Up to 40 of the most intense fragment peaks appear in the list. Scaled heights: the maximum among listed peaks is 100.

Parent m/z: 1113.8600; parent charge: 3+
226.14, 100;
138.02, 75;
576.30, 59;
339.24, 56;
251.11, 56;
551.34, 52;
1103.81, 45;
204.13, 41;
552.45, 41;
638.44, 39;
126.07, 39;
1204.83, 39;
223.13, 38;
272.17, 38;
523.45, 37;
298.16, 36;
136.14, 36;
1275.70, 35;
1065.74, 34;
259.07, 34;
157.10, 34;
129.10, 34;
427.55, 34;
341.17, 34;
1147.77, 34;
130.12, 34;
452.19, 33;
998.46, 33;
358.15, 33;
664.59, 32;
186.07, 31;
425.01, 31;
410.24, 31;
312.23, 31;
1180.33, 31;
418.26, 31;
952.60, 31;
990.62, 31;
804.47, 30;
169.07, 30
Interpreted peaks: no assignments
First choice: unidentified

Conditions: This one is from Mus musculus. MS instrument: Orbitrap Fusion Lumos. MS2 resolution: low (0.5 m/z tolerance).